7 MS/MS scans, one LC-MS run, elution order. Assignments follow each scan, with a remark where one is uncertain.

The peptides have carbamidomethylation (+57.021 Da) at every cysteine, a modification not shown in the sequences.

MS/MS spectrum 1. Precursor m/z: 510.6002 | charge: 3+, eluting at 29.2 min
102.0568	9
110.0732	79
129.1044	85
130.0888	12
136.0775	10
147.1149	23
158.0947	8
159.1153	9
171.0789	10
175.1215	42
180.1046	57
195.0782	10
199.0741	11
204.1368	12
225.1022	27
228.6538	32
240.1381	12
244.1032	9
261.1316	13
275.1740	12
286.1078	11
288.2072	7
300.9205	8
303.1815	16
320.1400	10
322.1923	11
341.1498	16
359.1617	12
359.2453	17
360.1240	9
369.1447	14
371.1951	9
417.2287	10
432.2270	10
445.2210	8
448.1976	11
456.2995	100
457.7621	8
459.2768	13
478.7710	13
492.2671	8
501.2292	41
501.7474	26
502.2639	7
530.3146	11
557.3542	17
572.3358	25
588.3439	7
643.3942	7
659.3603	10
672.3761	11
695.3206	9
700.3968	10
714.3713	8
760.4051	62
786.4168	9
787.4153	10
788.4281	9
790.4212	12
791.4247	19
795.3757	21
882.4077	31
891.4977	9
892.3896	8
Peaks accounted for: none
Best match: unassigned
Measured neutral mass: 1528.779 Da

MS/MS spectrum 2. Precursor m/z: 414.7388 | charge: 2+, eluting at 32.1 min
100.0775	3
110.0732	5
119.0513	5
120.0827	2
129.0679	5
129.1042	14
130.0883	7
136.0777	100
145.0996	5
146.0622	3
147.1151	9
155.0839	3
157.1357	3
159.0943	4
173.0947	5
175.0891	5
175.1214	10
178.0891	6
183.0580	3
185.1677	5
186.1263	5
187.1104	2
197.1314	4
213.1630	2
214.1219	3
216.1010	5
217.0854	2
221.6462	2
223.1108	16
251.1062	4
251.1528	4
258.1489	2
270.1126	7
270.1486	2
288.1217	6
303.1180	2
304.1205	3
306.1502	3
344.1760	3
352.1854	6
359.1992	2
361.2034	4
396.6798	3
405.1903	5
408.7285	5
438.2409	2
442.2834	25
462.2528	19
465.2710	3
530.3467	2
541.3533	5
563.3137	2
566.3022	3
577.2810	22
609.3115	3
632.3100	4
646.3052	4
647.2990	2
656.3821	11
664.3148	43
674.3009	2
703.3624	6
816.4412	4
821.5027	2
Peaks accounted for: 145.0996 a2, 155.0839 b2-H2O, 173.0947 b2, 175.1214 y1, 221.6462 y4^2+, 270.1126 b3-H2O, 288.1217 b3, 442.2834 y4, 541.3533 y5, 656.3821 y6
Best match: ATDVPLGR 95%
Theoretical neutral mass: 827.4501 Da; Measured neutral mass: 827.463 Da; Order taken from the database: A1-T2, P5-G7

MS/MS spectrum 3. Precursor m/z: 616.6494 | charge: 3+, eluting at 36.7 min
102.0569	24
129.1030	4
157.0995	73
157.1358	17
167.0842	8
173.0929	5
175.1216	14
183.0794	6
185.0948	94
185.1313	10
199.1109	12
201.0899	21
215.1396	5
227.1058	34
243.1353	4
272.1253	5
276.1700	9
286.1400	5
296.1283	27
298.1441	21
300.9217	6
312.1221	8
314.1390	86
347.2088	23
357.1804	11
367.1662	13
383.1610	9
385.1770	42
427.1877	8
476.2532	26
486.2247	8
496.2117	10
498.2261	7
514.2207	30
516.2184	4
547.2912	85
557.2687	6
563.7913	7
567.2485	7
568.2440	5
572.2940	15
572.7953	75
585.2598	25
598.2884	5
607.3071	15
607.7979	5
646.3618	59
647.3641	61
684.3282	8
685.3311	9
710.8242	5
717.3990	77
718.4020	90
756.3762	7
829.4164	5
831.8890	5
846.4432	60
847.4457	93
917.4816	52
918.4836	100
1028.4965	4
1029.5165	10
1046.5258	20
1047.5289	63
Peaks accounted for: 129.1030 y1-H2O, 157.1358 a2, 185.1313 b2, 756.3762 y7
Best match: AILEGNEYTVHNAETGK selected as M+2 30%
Measured neutral mass: 1846.926 Da (M+2 peak)

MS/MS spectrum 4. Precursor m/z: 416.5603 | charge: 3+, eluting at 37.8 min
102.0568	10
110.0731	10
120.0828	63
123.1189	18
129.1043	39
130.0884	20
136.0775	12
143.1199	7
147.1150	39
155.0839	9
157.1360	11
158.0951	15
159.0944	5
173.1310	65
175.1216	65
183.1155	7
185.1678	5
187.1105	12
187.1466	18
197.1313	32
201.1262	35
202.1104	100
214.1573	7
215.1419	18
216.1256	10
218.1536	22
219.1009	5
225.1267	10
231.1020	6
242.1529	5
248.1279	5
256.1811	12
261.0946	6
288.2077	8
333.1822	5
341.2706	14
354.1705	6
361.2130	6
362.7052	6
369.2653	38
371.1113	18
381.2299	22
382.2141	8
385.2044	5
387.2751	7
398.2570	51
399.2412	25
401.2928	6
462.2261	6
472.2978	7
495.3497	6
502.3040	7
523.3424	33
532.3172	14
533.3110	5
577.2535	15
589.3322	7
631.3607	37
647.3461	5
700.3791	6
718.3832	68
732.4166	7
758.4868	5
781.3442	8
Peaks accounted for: 102.0568 immonium E, 120.0828 immonium F, 129.1043 y1-H2O, 130.0884 y1-NH3, 147.1150 y1, 201.1262 y2-NH3, 218.1536 y2, 256.1811 b2, 333.1822 y3, 341.2706 a3, 369.2653 b3, 462.2261 y4, 495.3497 a5, 523.3424 b5, 577.2535 y5, 781.3442 y7
Best match: RVLPGFDEDAK selected as M+1 99%
Theoretical neutral mass: 1245.6354 Da; Measured neutral mass: 1246.659 Da (M+1 peak); Order taken from the database: R1-V2

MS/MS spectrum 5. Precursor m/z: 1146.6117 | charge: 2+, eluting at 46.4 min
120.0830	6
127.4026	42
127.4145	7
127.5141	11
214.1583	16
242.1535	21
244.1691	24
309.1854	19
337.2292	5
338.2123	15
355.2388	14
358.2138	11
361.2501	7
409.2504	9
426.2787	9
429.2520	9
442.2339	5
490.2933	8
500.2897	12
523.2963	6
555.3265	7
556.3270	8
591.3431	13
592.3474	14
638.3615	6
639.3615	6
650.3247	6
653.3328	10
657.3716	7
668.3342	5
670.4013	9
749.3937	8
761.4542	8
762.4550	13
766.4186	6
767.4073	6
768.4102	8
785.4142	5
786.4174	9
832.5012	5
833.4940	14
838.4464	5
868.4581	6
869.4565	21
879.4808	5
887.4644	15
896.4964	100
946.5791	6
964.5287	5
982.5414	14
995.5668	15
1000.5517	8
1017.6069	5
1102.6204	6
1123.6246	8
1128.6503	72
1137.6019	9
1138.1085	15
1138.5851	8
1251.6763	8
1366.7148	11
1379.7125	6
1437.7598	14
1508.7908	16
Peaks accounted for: 214.1583 a2, 242.1535 b2, 244.1691 y2, 337.2292 b3-H2O, 338.2123 b3-NH3, 355.2388 b3, 358.2138 y3, 409.2504 b4-NH3, 426.2787 b4, 429.2520 y4, 500.2897 y5, 523.2963 b5-H2O, 668.3342 b7-NH3, 670.4013 y7, 766.4186 b8-H2O, 767.4073 b8-NH3, 838.4464 b9-NH3, 896.4964 y9, 995.5668 y10, 1123.6246 y11, 1137.6019 p-H2O^2+, 1138.1085 p-NH3^2+, 1251.6763 y12, 1366.7148 y13, 1437.7598 y14, 1508.7908 y15
Best match: QILAN(deam)GSVAADQQVPEGLAANPK 95%
Theoretical neutral mass: 2291.1757 Da; Measured neutral mass: 2291.209 Da; Order taken from the database: Q1-I2, N5-V8, P15-E16, G17-L18, P22-K23

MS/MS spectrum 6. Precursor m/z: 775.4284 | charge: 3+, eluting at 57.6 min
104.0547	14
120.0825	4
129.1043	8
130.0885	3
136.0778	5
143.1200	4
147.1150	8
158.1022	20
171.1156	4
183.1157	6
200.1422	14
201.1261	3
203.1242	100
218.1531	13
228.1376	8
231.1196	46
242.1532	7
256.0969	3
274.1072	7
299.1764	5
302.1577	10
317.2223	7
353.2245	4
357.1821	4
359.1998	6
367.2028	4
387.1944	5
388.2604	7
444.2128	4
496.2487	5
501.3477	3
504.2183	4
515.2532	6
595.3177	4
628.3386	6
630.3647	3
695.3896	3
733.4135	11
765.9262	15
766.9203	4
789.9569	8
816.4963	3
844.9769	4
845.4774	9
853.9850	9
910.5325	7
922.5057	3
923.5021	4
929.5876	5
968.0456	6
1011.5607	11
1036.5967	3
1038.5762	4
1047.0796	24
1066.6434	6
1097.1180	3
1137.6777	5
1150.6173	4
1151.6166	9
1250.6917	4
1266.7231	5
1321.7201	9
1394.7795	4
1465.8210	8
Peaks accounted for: 104.0547 immonium M, 129.1043 y1-H2O, 130.0885 y1-NH3, 143.1200 int(VA-CO), 147.1150 y1, 171.1156 int(VA), 200.1422 y2-H2O, 201.1261 y2-NH3, 203.1242 a2, 218.1531 y2, 231.1196 b2, 242.1532 int(IQ), 256.0969 int(ASD-H2O), 274.1072 int(ASD), 302.1577 b3, 317.2223 y3, 357.1821 int(DIQ), 387.1944 int(ASDI), 388.2604 y4, 444.2128 int(SDIQ), 501.3477 y5, 504.2183 b5, 733.4135 y14^2+, 789.9569 y15^2+, 816.4963 y8, 844.9769 y16-H2O^2+, 845.4774 y16-NH3^2+, 853.9850 y16^2+, 910.5325 y17^2+, 929.5876 y9, 968.0456 y18^2+, 1011.5607 y19^2+, 1038.5762 y20-NH3^2+, 1047.0796 y20^2+, 1066.6434 y10, 1137.6777 y11, 1266.7231 y12, 1394.7795 y13, 1465.8210 y14
Best match: MVASDIQIAQEAHLDSILAVAK selected as M+1 99%
Theoretical neutral mass: 2322.2253 Da; Measured neutral mass: 2323.263 Da (M+1 peak); Order taken from the database: M1-V2, D15-I17

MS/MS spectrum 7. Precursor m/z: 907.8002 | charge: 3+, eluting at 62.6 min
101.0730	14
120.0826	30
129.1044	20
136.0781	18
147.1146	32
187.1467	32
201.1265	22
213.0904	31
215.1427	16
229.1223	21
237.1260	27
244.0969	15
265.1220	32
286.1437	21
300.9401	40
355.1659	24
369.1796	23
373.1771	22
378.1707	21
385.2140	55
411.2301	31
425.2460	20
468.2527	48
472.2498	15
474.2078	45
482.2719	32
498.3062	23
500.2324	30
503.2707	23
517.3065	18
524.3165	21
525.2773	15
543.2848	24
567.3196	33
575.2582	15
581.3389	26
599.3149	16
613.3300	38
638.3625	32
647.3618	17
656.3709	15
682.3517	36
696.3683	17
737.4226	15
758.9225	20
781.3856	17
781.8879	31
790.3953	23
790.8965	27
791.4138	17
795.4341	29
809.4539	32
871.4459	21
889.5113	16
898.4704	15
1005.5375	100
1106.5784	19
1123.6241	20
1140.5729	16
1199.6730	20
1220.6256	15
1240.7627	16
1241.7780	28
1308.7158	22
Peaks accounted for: 120.0826 immonium F, 129.1044 y1-H2O, 136.0781 immonium Y, 147.1146 y1, 201.1265 y2-NH3, 286.1437 int(GID), 355.1659 int(AGEP), 373.1771 int(SGID), 385.2140 int(GIDV), 474.2078 int(PDFN), 503.2707 y9^2+, 517.3065 y5, 525.2773 b6-H2O, 543.2848 b6, 638.3625 b7-H2O, 656.3709 b7, 781.3856 y14-H2O^2+, 781.8879 y14-NH3^2+, 790.3953 y14^2+, 790.8965 y14^2+ isotope, 1005.5375 y9, 1106.5784 y10, 1220.6256 y11
Best match: ASGIDVIGLGAGEPDFNTPDYILDAAK selected as M+2 90%
Theoretical neutral mass: 2718.3388 Da; Measured neutral mass: 2720.379 Da (M+2 peak); Order taken from the database: A1-V6, G8-E13, P14-F16, P19-I22, L23-A26

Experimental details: Proteins were digested with trypsin. Spectra from Q Exactive HF-X, fragmentation method HCD.